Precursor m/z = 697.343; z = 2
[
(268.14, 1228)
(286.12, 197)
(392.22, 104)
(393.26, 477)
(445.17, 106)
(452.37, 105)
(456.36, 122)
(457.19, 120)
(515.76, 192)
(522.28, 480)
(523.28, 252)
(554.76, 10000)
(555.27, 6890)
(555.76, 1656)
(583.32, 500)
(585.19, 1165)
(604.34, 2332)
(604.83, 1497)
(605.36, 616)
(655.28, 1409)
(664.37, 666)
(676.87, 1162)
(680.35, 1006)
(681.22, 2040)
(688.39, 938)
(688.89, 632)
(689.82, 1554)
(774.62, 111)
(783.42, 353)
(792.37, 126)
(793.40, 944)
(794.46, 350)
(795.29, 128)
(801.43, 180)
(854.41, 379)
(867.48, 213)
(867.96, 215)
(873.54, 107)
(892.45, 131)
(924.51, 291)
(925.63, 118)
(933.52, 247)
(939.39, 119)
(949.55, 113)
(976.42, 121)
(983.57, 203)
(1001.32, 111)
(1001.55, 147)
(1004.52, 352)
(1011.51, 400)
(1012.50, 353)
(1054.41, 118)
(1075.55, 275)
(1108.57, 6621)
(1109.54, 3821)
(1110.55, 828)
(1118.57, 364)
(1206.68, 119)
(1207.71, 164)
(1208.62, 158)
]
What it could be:
* VSVPSMEAAEAFR (confidence 99%)
PTMs: none | Chemical formula: C60H96N16O20S | Monoisotopic mass: 1392.6708 Da | Explained intensity: 54% | Backbone bonds with an ion: 9 of 12 | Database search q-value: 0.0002 | Protein: 4-hydroxy-3-methylbut-2-en-1-yl diphosphate synthase (flavodoxin) (ispG, A0A1E7YLC6) | Protein positions: 61-73 | Protein's organism: Acidithiobacillus caldus | Measured neutral mass: 1392.671 Da | Residues the ladder does not order: V1-S2, A11-R13
Matched peaks: b3-H2O = 268.14, y3 = 393.26, y4 = 522.28, y10^2 = 554.76, b6-H2O = 583.32, y11^2 = 604.34, y6 = 664.37, precursor-H2O^2 = 688.39, b8-H2O = 783.42, y7 = 793.40, y7 isotope = 794.46, b8 = 801.43, b9-H2O = 854.41, y8 = 924.51, y8 isotope = 925.63, b10-H2O = 983.57, y9 = 1011.51, y10 = 1108.57, y10 isotope = 1109.54

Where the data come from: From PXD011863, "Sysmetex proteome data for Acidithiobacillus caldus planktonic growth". Sample from Acidithiobacillus caldus. Sample conditions: material: planktonic cells. Cleaved with trypsin. Instrument for these spectra: LTQ Orbitrap Elite. MS2 resolution: low (0.5 m/z tolerance).